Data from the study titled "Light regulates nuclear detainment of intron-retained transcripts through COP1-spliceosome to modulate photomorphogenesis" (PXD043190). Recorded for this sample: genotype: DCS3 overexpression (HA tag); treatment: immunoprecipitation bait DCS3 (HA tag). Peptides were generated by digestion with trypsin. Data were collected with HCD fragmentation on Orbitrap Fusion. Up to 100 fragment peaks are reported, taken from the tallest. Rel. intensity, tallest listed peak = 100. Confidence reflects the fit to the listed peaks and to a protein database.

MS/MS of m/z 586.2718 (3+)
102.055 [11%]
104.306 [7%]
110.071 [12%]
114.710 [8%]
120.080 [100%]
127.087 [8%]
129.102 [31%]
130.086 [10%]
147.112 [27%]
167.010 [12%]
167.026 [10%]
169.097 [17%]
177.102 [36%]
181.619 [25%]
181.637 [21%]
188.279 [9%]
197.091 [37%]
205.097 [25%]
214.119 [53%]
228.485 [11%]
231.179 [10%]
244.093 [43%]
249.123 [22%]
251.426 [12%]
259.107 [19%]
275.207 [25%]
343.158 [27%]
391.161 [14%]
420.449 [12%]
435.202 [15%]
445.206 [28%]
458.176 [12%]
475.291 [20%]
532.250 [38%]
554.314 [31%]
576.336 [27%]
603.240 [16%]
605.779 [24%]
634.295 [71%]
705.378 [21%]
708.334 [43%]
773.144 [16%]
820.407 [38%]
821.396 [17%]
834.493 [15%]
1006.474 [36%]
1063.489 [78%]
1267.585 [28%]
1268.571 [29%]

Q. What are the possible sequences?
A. VNEFGFGGEDETAEKK, probability 99%

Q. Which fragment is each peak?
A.
| m/z | ion |
|---|---|
| 147.112 | y1 +K |
| 275.207 | y2 +K |
| 475.291 | y4 +AE |
| 576.336 | y5 +T |
| 705.378 | y6 +E |
| 820.407 | y7 +D |
| 1006.474 | y9 +GE |
| 1063.489 | y10 +G |
| 532.250 | y10++ |
| 605.779 | y11++ +F |
| 1267.585 | y12 +G |
| 634.295 | y12++ |
| 214.119 | b2 +VN |
| 343.158 | b3 +E |
| 129.102 | y1-H2O |
| 130.086 | y1-NH3 |
| 197.091 | b2-NH3 |
| 177.102 | internal FG-CO |
| 205.097 | internal FG |
| 244.093 | internal NE |
| 391.161 | internal NEF |
| 102.055 | E immonium |
| 120.080 | F immonium |

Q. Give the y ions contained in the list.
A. y1, y2, y4, y5, y6, y7, y9, y10, y11 and y12.

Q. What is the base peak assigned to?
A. Identity of m/z 120.080: F immonium - the immonium ion of phenylalanine.